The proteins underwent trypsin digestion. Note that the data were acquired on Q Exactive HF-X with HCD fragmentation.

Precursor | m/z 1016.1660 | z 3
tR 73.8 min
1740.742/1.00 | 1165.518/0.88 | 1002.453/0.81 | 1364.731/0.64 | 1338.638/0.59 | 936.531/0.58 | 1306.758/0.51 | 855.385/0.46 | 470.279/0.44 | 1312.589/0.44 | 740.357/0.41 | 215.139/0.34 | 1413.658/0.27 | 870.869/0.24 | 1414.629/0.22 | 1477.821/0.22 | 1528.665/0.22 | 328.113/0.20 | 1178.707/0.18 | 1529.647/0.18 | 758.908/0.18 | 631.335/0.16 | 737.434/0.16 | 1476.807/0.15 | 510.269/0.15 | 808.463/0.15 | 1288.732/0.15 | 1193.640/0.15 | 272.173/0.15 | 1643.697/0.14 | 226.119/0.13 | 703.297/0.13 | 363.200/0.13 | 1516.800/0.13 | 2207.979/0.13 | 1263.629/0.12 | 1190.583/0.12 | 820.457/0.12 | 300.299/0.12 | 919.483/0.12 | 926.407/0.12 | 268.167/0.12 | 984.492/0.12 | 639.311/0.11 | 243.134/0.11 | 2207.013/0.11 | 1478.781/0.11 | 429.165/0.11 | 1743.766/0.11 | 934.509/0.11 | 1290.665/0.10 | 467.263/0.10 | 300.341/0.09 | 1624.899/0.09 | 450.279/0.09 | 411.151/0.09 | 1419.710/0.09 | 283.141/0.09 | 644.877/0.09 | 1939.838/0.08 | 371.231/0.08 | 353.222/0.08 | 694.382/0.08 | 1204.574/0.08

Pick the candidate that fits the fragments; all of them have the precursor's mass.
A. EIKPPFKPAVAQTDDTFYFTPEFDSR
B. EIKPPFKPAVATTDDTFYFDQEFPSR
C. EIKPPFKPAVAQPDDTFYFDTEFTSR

EIKPPFKPAVAQPDDTFYFDTEFTSR, listed as C. For the b and y ions, the match counts are 9 for A, 6 for B and 19 for C.

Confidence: almost certain
Assignments:
215.139,a2
226.119,int. QP
243.134,b2
268.167,int. PAV
328.113,int. PDD
353.222,b3-H2O
363.200,y3
371.231,b3
429.165,int. PDDT
467.263,int. PAVAQ
470.279,int. KPPF
510.269,y4
639.311,y5
644.877,b12-H2O++
740.357,y6
855.385,y7
870.869,y14++
1002.453,y8
1165.518,y9
1178.707,b11
1288.732,b12-H2O
1306.758,b12
1312.589,y10
1338.638,y23++
1528.665,y12
1643.697,y13
1740.742,y14
1939.838,y16
2207.013,y19